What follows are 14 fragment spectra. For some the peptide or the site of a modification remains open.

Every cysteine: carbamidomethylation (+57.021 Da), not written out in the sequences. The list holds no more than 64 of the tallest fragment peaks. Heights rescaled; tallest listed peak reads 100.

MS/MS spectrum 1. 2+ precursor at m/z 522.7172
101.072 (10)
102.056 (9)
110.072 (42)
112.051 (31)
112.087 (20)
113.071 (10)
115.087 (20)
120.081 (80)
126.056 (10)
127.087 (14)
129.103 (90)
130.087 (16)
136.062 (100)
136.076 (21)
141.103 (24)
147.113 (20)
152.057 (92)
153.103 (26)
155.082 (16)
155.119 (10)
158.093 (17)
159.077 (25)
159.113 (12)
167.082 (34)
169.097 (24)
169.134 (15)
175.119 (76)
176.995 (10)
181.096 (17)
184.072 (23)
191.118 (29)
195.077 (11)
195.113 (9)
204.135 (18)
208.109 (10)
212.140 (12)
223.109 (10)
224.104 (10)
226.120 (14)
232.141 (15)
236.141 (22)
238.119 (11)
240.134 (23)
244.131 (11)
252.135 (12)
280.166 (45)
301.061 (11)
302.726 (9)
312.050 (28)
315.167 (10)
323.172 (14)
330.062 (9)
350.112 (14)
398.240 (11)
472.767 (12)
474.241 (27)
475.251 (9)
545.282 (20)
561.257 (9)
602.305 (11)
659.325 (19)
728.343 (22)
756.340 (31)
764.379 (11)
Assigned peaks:
- 175.119: y1
- 232.141: y2
- 474.241: y5
- 545.282: y6
- 602.305: y7
- 659.325: y8
- 158.093: y1-17
- 728.343: y9-98
- 191.118: a2
- 101.072: Imm-Q
- 112.087: Imm-R-17
- 120.081: Imm-F
Candidate sequences:
#1 AFS[Phospho]GGAGGQGR - 99%
Error: +1.2 ppm | Cleavages seen: 6 of 10 | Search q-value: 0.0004 | Protein match: Uncharacterized protein (NCU05547, Q7S716) | Residues: 217-227

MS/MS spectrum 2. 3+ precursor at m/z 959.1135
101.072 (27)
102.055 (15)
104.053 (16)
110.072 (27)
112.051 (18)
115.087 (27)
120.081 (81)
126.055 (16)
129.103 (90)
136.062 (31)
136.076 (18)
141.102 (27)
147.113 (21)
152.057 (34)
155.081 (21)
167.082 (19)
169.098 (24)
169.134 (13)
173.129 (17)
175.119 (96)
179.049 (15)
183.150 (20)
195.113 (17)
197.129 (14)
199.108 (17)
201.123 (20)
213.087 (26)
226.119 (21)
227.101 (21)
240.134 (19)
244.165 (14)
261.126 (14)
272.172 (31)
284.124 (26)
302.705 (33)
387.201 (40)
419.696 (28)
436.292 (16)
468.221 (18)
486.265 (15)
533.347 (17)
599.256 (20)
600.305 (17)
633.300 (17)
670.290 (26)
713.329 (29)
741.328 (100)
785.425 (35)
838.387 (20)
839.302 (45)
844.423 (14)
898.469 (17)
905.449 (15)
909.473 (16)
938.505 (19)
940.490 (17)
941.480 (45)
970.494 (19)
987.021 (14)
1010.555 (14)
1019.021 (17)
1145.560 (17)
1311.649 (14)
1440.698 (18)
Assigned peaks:
- 175.119: y1
- 387.201: y3
- 486.265: y4
- 633.300: y5
- 970.494: y17^2
- 1019.021: y18^2
- 839.302: b9
- 1311.649: y12-64
- 1440.698: y13-64
- 987.021: y18-64^2
- 599.256: b7-98
- 670.290: b8-98
- 741.328: b9-98
- 838.387: b10-98
- 419.696: b10-98^2
- 468.221: b11-98^2
- 1145.560: b13-98
- 240.134: internal AAP
- 436.292: internal PPLK
- 533.347: internal PPPLK
- 101.072: Imm-Q
- 102.055: Imm-E
- 104.053: Imm-M
Candidate sequences:
#1 DSGRGGS[Phospho]AAPPPLKEGEDSLQIM[Oxidation]VPDR - 55%
#2 DS[Phospho]GRGGSAAPPPLKEGEDSLQIM[Oxidation]VPDR - 35%
The peaks do not settle the modification site.
Protein match: Far upstream element-binding protein 2 (NCU09352, Q7S2N6) | Residues: 301-327

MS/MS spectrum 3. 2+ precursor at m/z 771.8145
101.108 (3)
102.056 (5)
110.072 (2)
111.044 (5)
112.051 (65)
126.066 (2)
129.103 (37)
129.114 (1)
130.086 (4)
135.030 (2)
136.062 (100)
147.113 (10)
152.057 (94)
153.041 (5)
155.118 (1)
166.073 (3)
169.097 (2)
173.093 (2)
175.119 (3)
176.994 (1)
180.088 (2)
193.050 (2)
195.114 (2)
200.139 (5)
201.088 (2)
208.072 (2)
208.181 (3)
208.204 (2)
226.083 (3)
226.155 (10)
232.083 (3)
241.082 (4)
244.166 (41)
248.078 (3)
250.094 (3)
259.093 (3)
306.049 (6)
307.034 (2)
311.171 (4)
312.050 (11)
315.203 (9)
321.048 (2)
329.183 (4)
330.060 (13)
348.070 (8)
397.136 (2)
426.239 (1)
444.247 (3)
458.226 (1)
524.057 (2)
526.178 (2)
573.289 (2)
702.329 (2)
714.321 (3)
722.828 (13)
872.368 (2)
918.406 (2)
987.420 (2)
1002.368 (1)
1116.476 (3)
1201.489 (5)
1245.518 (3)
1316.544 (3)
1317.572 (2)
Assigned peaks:
- 147.113: y1
- 244.166: y2
- 315.203: y3
- 444.247: y4
- 573.289: y5
- 702.329: y6
- 918.406: y8
- 200.139: b2
- 329.183: b3
- 458.226: b4
- 129.103: y1-18
- 130.086: y1-17
- 226.155: y2-18
- 426.239: y4-18
- 987.420: y9-98
- 1116.476: y10-98
- 1245.518: y11-98
- 1316.544: y12-98
- 311.171: b3-18
- 872.368: b8-98
- 1201.489: b11-98
- 101.108: a1
- 722.828: parent-98^2
- 102.056: Imm-E
Candidate sequences:
#1 KAEES[Phospho]SEEEEAPK - 95%
Error: +0.7 ppm | Cleavages seen: 10 of 12 | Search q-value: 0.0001 | Protein match: Nuclear localization sequence binding protein (NCU03092, Q7SCZ4) | Residues: 156-168

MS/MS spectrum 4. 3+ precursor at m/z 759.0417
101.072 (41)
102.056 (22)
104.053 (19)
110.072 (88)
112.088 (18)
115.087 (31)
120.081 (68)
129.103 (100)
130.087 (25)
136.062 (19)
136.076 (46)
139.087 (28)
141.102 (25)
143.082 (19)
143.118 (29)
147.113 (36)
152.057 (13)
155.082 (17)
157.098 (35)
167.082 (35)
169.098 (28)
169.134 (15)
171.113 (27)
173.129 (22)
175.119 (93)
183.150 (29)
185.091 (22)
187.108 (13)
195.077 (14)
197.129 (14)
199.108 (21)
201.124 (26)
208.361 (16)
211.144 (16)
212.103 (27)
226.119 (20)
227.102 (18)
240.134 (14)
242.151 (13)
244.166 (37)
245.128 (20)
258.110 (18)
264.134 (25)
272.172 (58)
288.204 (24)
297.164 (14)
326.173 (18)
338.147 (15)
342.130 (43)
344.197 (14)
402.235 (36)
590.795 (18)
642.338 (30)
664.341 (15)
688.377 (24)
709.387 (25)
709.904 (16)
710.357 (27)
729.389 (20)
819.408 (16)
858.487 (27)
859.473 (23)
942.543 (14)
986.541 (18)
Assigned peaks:
- 175.119: y1
- 688.377: y6
- 858.487: y8
- 986.541: y9
- 642.338: y12-18^2
- 101.072: a1
- 112.088: Imm-R-17
Candidate sequences:
#1 QRTGPGS[Phospho]PLDSIQGLQLNGTR - 35%
#2 QRTGPGSPLDS[Phospho]IQGLQLNGTR - 20%
The peaks do not settle the modification site.

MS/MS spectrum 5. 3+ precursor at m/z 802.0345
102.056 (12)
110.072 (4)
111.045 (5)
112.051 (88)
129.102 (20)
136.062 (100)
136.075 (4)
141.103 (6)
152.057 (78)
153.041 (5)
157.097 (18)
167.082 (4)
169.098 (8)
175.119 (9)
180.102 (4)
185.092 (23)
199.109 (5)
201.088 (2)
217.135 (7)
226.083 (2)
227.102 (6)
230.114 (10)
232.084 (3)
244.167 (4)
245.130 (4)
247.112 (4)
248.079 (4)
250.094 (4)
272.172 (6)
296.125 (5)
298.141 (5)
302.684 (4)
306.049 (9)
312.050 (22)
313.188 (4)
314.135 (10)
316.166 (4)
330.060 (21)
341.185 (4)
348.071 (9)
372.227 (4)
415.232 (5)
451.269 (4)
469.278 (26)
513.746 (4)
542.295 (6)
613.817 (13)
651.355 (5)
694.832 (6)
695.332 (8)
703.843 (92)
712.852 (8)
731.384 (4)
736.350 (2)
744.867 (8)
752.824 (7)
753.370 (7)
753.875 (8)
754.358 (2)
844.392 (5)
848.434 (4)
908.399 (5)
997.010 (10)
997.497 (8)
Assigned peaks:
- 372.227: y3
- 469.278: y4
- 185.092: b2
- 314.135: b3
- 129.102: y1-18
- 451.269: y4-18
- 848.434: y15-98^2
- 997.010: y18-98^2
- 167.082: b2-18
- 296.125: b3-18
- 157.097: a2
- 102.056: Imm-E
Candidate sequences:
#1 SPEPAESAS[Phospho]EDELKEQKPPQK - 45%
#2 SPEPAES[Phospho]ASEDELKEQKPPQK - 45%
The peaks do not settle the modification site.
Protein match: SGS-domain-containing protein (NCU01118, F5HGH3) | Residues: 209-229

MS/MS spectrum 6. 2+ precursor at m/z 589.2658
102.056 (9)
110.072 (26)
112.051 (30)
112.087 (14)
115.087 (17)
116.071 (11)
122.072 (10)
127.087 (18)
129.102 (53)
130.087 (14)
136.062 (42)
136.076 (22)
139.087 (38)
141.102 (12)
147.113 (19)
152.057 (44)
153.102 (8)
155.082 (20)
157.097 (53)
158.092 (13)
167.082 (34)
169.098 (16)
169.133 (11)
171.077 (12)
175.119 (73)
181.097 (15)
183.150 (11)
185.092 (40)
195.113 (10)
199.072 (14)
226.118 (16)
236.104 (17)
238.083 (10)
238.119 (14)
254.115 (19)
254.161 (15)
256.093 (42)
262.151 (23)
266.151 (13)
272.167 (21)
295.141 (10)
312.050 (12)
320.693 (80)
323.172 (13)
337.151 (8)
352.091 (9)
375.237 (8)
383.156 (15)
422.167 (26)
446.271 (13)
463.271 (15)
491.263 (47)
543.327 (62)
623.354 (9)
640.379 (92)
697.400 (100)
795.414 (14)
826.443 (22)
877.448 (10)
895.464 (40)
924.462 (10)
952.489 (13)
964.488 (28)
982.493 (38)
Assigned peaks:
- 175.119: y1
- 262.151: y2
- 375.237: y3
- 446.271: y4
- 543.327: y5
- 272.167: y5^2
- 640.379: y6
- 320.693: y6^2
- 697.400: y7
- 826.443: y8
- 185.092: b2
- 352.091: b3
- 158.092: y1-17
- 623.354: y6-17
- 895.464: y9-98
- 982.493: y10-98
- 167.082: b2-18
- 254.115: b3-98
- 383.156: b4-98
- 157.097: a2
- 127.087: internal GP-28
- 141.102: internal PA-28
- 155.082: internal GP
- 169.098: internal PA
- 195.113: internal PP
- 266.151: internal PPA
- 323.172: internal GPPA
- 102.056: Imm-E
- 112.087: Imm-R-17
Candidate sequences:
#1 PSS[Phospho]EGPPALSR - 98%
Error: -0.5 ppm | Cleavages seen: 9 of 10 | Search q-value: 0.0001 | Protein match: Inositol polyphosphate-related phosphatase domain-containing protein (NCU01047, Q1K8B9) | Residues: 2-12

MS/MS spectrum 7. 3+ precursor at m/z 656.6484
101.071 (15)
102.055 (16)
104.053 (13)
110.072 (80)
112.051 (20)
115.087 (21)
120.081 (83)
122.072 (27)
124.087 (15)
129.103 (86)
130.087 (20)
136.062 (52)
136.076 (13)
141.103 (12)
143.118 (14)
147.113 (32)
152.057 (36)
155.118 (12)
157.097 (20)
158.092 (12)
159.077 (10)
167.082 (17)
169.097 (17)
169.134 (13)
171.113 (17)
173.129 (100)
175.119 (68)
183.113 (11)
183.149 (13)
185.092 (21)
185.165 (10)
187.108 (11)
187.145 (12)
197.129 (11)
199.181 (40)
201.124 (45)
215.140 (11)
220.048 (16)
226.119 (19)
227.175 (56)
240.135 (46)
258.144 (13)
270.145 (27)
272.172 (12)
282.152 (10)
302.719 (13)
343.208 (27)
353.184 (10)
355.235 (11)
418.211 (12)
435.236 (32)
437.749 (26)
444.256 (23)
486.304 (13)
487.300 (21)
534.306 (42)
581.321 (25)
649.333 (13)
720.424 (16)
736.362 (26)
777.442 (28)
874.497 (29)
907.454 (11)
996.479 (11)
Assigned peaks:
- 175.119: y1
- 343.208: y3
- 444.256: y4
- 581.321: y5
- 777.442: y7
- 874.497: y8
- 437.749: y8^2
- 201.124: b2
- 158.092: y1-17
- 282.152: y5-18^2
- 183.113: b2-18
- 270.145: b3-98
- 996.479: b10-98
- 173.129: a2
- 435.236: internal PVHT
- 110.072: Imm-H
Candidate sequences:
#1 SIS[Phospho]LSSHSNTPPVHTPAR - 45%
#2 SISLS[Phospho]SHSNTPPVHTPAR - 20%
#3 SISLSS[Phospho]HSNTPPVHTPAR - 10%
#4 SISLSSHSNT[Phospho]PPVHTPAR - 10%
The peaks do not settle the modification site.

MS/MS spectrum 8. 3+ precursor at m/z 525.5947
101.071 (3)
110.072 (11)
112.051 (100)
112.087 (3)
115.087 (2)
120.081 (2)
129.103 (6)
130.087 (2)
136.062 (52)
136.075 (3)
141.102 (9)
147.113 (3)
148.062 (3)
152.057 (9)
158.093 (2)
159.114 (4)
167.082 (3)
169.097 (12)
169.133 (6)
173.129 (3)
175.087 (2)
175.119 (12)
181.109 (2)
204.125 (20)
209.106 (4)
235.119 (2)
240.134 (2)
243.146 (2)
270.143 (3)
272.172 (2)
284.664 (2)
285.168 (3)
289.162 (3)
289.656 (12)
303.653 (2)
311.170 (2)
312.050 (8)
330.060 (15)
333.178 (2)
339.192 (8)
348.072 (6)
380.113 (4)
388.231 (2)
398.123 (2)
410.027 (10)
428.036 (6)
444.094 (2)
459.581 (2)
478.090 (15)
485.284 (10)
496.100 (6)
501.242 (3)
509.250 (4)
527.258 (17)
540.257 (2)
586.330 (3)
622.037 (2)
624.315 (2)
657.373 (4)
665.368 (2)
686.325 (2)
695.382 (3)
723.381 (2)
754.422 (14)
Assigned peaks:
- 175.119: y1
- 388.231: y4
- 485.284: y5
- 243.146: y5^2
- 586.330: y6
- 657.373: y7
- 754.422: y8
- 158.093: y1-17
- 284.664: y6-18^2
- 527.258: b5-98
- 624.315: b6-98
- 723.381: b7-98
- 112.087: Imm-R-17
Candidate sequences:
#1 AREST[Phospho]PVPATPAAAR - 75%
#2 ARES[Phospho]TPVPATPAAAR - 25%
The peaks do not settle the modification site.
Protein match: S-adenosyl-L-methionine-dependent methyltransferase (NCU05842, Q7S5K1) | Residues: 52-66

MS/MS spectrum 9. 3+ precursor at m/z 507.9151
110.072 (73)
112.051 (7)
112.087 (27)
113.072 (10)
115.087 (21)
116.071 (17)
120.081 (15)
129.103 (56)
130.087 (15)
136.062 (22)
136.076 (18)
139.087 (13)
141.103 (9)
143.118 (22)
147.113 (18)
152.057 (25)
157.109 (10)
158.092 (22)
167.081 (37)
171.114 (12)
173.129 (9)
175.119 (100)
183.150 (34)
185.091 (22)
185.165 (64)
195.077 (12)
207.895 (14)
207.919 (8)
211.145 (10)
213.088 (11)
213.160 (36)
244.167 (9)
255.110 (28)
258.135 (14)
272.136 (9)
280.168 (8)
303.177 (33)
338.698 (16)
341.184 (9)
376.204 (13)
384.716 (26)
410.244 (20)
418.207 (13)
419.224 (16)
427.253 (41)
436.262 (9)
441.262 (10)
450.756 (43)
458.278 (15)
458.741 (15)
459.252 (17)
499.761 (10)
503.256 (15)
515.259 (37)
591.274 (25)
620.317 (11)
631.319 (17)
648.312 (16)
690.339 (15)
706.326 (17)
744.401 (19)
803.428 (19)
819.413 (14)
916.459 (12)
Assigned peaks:
- 175.119: y1
- 303.177: y3
- 418.207: y4
- 515.259: y5
- 258.135: y5^2
- 157.109: y1-18
- 158.092: y1-17
- 112.087: Imm-R-17
Candidate sequences:
#1 KSVDSLS[Phospho]PIPDAGR - 70%
#2 KSVDS[Phospho]LSPIPDAGR - 15%
#3 KS[Phospho]VDSLSPIPDAGR - 5%
The peaks do not settle the modification site.
Protein match: GARP complex component (NCU01172, Q1K861) | Residues: 9-22

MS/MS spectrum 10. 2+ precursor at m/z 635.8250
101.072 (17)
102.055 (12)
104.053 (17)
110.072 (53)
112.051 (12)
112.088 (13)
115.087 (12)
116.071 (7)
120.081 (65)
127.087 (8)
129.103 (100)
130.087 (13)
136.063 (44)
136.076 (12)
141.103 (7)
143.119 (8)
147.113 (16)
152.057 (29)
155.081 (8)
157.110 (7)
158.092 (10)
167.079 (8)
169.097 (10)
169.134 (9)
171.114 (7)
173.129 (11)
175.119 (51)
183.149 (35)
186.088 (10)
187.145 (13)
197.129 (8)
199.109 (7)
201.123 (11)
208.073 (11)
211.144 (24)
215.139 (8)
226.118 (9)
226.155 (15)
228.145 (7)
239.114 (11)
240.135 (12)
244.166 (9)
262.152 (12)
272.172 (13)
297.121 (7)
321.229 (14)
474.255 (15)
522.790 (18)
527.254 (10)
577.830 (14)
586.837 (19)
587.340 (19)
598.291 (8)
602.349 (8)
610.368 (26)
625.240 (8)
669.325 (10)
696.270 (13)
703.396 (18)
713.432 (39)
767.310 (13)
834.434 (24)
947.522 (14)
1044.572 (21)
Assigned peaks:
- 175.119: y1
- 226.155: b2
- 157.110: y1-18
- 158.092: y1-17
- 474.255: y4-98
- 602.349: y5-98
- 703.396: y6-98
- 834.434: y7-98
- 947.522: y8-98
- 1044.572: y9-98
- 522.790: y9-98^2
- 321.229: b3-18
- 586.837: parent-98^2
- 104.053: Imm-M
- 112.088: Imm-R-17
- 587.340: parent-98^2 iso1
Candidate sequences:
#1 KPLMTKVS[Phospho]MR - 95%
Error: +1.3 ppm | Cleavages seen: 2 of 9 | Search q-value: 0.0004 | Protein match: DENN domain-containing protein (NCU03364, V5IPS0) | Residues: 486-495

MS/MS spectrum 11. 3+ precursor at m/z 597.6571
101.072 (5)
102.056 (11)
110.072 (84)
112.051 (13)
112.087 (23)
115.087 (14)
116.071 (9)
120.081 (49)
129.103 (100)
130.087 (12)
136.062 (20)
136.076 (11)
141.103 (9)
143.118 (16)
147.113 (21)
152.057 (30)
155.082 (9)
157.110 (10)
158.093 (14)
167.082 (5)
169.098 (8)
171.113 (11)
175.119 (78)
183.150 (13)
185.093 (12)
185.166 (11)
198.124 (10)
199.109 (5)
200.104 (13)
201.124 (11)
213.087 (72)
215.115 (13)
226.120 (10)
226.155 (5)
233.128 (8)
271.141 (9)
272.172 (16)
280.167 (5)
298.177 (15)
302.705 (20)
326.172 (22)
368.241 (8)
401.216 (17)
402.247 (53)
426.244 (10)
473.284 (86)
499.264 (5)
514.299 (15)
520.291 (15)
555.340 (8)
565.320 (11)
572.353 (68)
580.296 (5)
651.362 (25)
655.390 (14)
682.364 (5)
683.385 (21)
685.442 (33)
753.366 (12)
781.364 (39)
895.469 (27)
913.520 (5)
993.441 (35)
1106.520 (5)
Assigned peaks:
- 175.119: y1
- 402.247: y4
- 473.284: y5
- 572.353: y6
- 685.442: y7
- 781.364: b7
- 993.441: b9
- 1106.520: b10
- 157.110: y1-18
- 158.093: y1-17
- 215.115: y2-17
- 426.244: b4-98
- 683.385: b7-98
- 895.469: b9-98
- 753.366: a7
- 326.172: internal LPD
- 112.087: Imm-R-17
Candidate sequences:
#1 SRS[Phospho]LSGLPDILVAGIGR - 35%
#2 SRSLS[Phospho]GLPDILVAGIGR - 30%
#3 S[Phospho]RSLSGLPDILVAGIGR - 30%
The peaks do not settle the modification site.
Protein match: Uncharacterized protein (NCU07398, Q7S1L6) | Residues: 377-393

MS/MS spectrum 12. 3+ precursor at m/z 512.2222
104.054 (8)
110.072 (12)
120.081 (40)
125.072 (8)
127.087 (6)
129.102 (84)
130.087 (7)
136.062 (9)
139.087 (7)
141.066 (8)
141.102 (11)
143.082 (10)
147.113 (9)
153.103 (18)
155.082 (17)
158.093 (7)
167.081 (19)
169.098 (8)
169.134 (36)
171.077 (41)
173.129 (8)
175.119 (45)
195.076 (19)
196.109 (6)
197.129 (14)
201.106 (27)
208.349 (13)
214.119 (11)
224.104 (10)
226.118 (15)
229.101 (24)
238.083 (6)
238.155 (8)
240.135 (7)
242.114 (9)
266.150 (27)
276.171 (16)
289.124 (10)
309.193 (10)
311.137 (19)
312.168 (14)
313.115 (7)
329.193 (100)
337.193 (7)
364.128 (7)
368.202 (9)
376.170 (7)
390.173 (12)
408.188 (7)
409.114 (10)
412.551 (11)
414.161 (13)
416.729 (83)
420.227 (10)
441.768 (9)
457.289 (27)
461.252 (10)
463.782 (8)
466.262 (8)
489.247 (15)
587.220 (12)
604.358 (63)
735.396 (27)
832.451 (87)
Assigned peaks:
- 175.119: y1
- 329.193: y3
- 457.289: y4
- 604.358: y5
- 735.396: y6
- 368.202: y6^2
- 832.451: y7
- 416.729: y7^2
- 466.262: y8^2
- 158.093: y1-17
- 312.168: y3-17
- 171.077: b2-98
- 242.114: b3-98
- 409.114: b4-98
- 127.087: internal PG-28
- 155.082: internal PG
- 169.134: internal PV-28
- 197.129: internal PV
- 201.106: internal PM-28
- 229.101: internal PM
- 276.171: internal FK
- 364.128: internal S[Phospho]PV
- 376.170: internal PMF
- 104.054: Imm-M
- 120.081: Imm-F
Candidate sequences:
#1 S[Phospho]TAS[Phospho]PVPMFKPGR - 70%
#2 ST[Phospho]AS[Phospho]PVPMFKPGR - 30%
The peaks do not settle the modification site.
Protein match: Bromo domain-containing protein (NCU02078, Q7SEY6) | Residues: 258-270

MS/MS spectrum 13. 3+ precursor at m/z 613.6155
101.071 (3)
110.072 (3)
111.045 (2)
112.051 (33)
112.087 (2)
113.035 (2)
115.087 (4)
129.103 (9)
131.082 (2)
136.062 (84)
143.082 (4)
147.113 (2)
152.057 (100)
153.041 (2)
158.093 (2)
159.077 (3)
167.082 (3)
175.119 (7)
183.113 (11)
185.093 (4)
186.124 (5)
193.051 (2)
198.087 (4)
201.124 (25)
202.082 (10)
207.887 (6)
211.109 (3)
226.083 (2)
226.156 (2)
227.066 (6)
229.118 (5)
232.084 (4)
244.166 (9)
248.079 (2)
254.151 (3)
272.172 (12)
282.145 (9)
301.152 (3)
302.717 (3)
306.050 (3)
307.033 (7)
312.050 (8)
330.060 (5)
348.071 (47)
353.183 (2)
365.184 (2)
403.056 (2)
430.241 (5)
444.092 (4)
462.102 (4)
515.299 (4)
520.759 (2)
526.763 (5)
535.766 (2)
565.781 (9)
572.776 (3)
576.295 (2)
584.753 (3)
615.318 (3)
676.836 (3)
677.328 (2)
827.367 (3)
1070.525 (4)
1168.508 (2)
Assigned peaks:
- 147.113: y1
- 244.166: y2
- 1168.508: y11
- 584.753: y11^2
- 229.118: b2
- 129.103: y1-18
- 226.156: y2-18
- 1070.525: y11-98
- 535.766: y11-98^2
- 211.109: b2-18
- 282.145: b3-18
- 353.183: b4-18
- 201.124: a2
- 112.087: Imm-R-17
Candidate sequences:
#1 EVAASNVSGGESRPSS[Phospho]PK - 35%
#2 EVAASNVSGGESRPS[Phospho]SPK - 10%
#3 EVAASNVSGGES[Phospho]RPSSPK - 5%
#4 EVAASNVS[Phospho]GGESRPSSPK - 5%
The peaks do not settle the modification site.

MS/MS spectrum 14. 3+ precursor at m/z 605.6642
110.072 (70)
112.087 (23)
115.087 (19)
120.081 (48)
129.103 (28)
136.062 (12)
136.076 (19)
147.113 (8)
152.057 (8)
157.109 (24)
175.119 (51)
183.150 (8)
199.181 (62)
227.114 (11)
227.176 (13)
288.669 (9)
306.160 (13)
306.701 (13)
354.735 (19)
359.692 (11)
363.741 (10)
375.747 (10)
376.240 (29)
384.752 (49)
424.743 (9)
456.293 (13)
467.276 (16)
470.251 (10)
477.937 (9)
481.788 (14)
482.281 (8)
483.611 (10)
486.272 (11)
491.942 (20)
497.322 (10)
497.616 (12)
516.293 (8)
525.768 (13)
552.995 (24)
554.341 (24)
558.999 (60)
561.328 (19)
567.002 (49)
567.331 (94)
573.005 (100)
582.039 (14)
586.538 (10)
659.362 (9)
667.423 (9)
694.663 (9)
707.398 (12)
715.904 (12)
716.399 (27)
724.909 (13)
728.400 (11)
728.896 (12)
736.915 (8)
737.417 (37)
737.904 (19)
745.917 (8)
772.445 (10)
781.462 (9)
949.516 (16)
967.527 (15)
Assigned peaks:
- 175.119: y1
- 456.293: y4
- 306.701: y5^2
- 384.752: y6^2
- 227.176: b2
- 157.109: y1-18
- 376.240: y6-17^2
- 481.788: y8-18^2
- 482.281: y8-17^2
- 745.917: y13-98^2
- 949.516: b9-98
- 199.181: a2
- 573.005: parent-98^3
- 112.087: Imm-R-17
Candidate sequences:
#1 ILPTRSS[Phospho]PDRRPLAR - 35%
#2 ILPTRS[Phospho]SPDRRPLAR - 30%
#3 ILPT[Phospho]RSSPDRRPLAR - 25%
The peaks do not settle the modification site.
Protein match: Spc7 kinetochore protein domain-containing protein (NCU03103, Q7SFZ1) | Residues: 628-642

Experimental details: Sampled organism(s): Neurospora crassa. The proteins had been digested by trypsin. Spectra were acquired on Q Exactive.